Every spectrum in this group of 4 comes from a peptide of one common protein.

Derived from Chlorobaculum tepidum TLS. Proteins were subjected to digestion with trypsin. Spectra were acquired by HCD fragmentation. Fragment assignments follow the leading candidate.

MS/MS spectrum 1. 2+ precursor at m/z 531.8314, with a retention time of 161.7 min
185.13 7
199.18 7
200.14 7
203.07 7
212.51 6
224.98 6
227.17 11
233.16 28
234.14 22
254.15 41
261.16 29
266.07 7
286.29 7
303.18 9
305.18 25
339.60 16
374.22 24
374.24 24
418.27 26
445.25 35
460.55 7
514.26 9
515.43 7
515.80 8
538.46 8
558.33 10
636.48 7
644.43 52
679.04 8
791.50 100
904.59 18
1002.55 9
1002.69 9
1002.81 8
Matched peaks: 185.13 is internal LA; 199.18 is internal LL-CO; 227.17 is internal LL; 233.16 is internal IF-CO; 234.14 is y2; 254.15 is b3-H2O; 261.16 is internal IF; 305.18 is y3; 374.24 is internal IFL; 418.27 is y4; 644.43 is y6; 791.50 is y7; 904.59 is y8
Top hit: ASIFLLLASK 0.99

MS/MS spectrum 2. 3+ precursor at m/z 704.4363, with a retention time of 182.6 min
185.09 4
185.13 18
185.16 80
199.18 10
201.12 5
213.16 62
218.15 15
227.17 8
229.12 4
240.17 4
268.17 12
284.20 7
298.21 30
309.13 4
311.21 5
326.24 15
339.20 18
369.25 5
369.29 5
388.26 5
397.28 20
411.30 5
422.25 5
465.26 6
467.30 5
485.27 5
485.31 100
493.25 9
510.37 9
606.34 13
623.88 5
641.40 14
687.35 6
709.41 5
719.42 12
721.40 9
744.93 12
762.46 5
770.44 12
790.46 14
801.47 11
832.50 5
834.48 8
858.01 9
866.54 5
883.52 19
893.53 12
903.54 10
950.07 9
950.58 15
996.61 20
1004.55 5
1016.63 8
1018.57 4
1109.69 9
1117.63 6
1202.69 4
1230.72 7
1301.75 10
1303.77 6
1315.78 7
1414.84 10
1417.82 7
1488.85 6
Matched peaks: 185.13 is internal IA; 185.16 is a2; 199.18 is internal II-CO; 201.12 is y2-NH3; 213.16 is b2; 218.15 is y2; 227.17 is internal II; 268.17 is internal PGL; 298.21 is internal IIA; 309.13 is internal NGH; 326.24 is b3; 339.20 is internal PGLA; 369.25 is internal ALLA; 369.29 is a4; 388.26 is y4; 397.28 is b4; 411.30 is internal IIAL; 485.31 is y5; 510.37 is b5; 623.88 is y12(2+); 641.40 is y7; 709.41 is y14(2+); 744.93 is y15(2+); 770.44 is y8; 801.47 is y16(2+); 858.01 is y17(2+); 883.52 is y9; 893.53 is y18(2+); 950.07 is y19(2+); 950.58 is y19(2+) isotope; 996.61 is y10; 1109.69 is y11; 1303.77 is y13; 1417.82 is y14; 1488.85 is y15
Top hit: VIIALLANGHLLLEGVPGLAK 0.99

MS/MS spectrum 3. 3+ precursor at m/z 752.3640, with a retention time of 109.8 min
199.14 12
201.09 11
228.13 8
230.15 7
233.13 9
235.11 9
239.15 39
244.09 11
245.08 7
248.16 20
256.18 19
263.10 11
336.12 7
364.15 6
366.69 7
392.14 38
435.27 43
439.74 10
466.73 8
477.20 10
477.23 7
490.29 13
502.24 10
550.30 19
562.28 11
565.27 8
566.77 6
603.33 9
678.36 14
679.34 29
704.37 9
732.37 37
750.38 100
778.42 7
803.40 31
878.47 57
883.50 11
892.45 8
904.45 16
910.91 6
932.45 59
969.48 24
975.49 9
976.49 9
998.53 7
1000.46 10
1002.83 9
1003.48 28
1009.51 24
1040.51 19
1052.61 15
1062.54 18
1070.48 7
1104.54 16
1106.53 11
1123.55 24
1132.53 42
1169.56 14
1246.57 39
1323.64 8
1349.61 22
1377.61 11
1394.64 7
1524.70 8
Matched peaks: 201.09 is internal EA; 235.11 is internal DF-CO; 239.15 is b2-NH3; 244.09 is internal EN; 245.08 is internal ED; 256.18 is b2; 263.10 is internal DF; 364.15 is internal YEA; 366.69 is b6(2+); 392.14 is internal EDF; 435.27 is y3; 439.74 is y7(2+); 466.73 is b8(2+); 477.20 is internal PSYE; 502.24 is b9(2+); 550.30 is y4; 562.28 is y9(2+); 566.77 is b10(2+); 603.33 is b5; 679.34 is y5; 704.37 is a6; 732.37 is b6; 750.38 is y6; 803.40 is b7; 878.47 is y7; 904.45 is a8; 910.91 is b16(2+); 932.45 is b8; 975.49 is a9; 976.49 is a9 isotope; 1000.46 is y17(2+); 1003.48 is b9; 1009.51 is y8; 1104.54 is a10; 1106.53 is y9-NH3; 1123.55 is y9; 1132.53 is b10; 1246.57 is b11; 1323.64 is y11; 1349.61 is a12; 1377.61 is b12
Top hit: VRPSYEAEAENMKAEDFIR 0.99
Likely also present: DGYEAYQLGFGER/2 at m/z 752.84, with 336.12 is b3; 565.27 is y5; 678.36 is y6; 969.48 is y8; 1040.51 is y9; 1169.56 is y10

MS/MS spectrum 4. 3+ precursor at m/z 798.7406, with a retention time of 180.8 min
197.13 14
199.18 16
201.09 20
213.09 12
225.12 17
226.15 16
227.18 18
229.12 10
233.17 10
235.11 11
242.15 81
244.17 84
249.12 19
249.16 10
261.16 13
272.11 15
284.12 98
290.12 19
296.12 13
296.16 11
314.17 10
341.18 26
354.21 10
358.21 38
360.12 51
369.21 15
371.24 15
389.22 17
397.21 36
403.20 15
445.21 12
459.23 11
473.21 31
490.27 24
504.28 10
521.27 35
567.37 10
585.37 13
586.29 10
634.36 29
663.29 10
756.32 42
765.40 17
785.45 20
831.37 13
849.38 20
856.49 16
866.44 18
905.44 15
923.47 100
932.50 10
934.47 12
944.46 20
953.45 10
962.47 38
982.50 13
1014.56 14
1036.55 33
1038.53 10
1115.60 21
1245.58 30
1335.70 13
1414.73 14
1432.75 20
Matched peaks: 199.18 is internal LI-CO; 213.09 is internal PD; 225.12 is b2-NH3; 226.15 is y2-H2O; 227.18 is internal LI; 229.12 is internal DL; 242.15 is b2; 244.17 is y2; 249.12 is internal FT; 272.11 is internal GTM-H2O; 284.12 is internal PAD; 290.12 is internal GTM; 341.18 is y3-NH3; 358.21 is y3; 360.12 is internal PDM[+15.9949]; 389.22 is b3; 397.21 is internal LPAD; 403.20 is internal IGTM; 473.21 is internal PDM[+15.9949]L; 490.27 is b4; 521.27 is y4; 634.36 is y5; 765.40 is y6; 831.37 is b7-H2O; 849.38 is b7; 866.44 is y7; 923.47 is y8; 934.47 is a8; 944.46 is b8-H2O; 962.47 is b8; 1036.55 is y9; 1245.58 is b11; 1335.70 is y12; 1414.73 is y13-H2O; 1432.75 is y13
Top hit: IQFTPDM[+15.9949]LPADLIGTMIYNPK 0.99

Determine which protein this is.
Magnesium chelatase, subunit I, putative (CT0063, Q8KGA5).

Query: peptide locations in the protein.
VIIALLANGHLLLEGVPGLAK (42-62), IQFTPDMLPADLIGTMIYNPK (80-100), ASIFLLLASK (268-277), VRPSYEAEAENMKAEDFIR (305-323).

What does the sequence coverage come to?
Together they cover 71 out of 332 residues (21%).